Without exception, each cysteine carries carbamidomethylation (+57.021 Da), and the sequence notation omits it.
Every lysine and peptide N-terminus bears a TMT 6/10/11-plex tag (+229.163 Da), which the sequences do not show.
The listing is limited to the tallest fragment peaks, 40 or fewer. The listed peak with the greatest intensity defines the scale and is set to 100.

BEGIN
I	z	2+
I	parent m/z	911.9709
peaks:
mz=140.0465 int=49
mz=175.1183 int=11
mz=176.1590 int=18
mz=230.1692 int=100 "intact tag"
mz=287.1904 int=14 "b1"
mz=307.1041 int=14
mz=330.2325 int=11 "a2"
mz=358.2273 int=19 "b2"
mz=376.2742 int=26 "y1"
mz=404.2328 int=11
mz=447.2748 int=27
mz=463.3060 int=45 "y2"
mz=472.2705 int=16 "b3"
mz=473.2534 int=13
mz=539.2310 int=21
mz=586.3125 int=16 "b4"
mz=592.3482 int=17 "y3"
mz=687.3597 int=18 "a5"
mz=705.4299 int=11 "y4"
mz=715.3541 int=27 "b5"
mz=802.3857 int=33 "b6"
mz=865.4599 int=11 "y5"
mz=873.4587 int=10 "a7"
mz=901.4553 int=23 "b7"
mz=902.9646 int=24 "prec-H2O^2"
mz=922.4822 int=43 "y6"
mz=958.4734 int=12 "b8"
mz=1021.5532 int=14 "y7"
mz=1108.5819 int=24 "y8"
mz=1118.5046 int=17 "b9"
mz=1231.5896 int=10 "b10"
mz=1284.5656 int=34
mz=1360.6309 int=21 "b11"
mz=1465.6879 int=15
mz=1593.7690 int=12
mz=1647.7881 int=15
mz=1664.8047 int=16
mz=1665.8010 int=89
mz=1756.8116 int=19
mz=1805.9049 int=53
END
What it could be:
#1 GANNESVGCLESK [99%]
Explained intensity: 57%
Backbone bonds with an ion: 12 of 12
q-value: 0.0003
Species: Nematostella vectensis
Measured neutral mass: 1821.927 Da
Residues whose order the peaks leave open: none

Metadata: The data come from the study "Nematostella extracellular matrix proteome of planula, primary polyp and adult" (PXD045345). Species of origin: Nematostella vectensis. The sample: material: decellularized mesoglea (extracellular matrix). The digestion used trypsin. The experiment used Q Exactive as its mass spectrometer.